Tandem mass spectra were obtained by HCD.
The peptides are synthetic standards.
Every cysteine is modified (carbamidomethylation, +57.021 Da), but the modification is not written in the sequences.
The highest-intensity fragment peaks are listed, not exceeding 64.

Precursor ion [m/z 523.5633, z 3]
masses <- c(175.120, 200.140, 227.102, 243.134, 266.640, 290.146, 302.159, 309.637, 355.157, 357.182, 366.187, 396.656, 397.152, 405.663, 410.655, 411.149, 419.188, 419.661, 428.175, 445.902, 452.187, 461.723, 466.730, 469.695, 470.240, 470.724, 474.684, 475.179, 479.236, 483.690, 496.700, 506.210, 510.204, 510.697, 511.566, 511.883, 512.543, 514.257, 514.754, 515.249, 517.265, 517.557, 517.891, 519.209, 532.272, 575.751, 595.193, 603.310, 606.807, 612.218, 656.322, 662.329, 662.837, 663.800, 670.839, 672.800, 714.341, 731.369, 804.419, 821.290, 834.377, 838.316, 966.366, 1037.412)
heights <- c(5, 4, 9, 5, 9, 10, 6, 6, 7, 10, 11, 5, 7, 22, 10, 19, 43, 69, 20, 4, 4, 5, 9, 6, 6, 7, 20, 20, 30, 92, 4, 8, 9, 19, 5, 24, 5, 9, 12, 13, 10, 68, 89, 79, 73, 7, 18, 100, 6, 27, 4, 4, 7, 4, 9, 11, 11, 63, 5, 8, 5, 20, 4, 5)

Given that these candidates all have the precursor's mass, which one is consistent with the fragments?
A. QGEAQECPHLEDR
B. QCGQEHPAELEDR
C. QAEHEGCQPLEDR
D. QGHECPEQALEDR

Pick D, QGHECPEQALEDR. Match counts for b and y ions: 8 for A, 8 for B, 8 for C and 19 for D.

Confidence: 99%
Assignments:
175.120  y1
227.102  int PE
243.134  int LE
266.640  y4²⁺
290.146  y2
302.159  y5²⁺
357.182  y6-H2O²⁺
366.187  y6²⁺
410.655  b7-H2O²⁺
411.149  b7-NH3²⁺
419.188  y3
419.661  b7²⁺
452.187  b4
470.724  y8-NH3²⁺
474.684  b8-H2O²⁺
475.179  b8-NH3²⁺
479.236  y8²⁺
483.690  b8²⁺
510.204  b9-H2O²⁺
510.697  b9-NH3²⁺
514.257  y4-H2O
515.249  y4-NH3
517.557  p-H2O³⁺
517.891  p-NH3³⁺
519.209  b9²⁺
532.272  y4
575.751  b10²⁺
595.193  b5-NH3
603.310  y5
612.218  b5
714.341  y6-NH3
731.369  y6
821.290  b7-NH3
838.316  b7
966.366  b8
1037.412  b9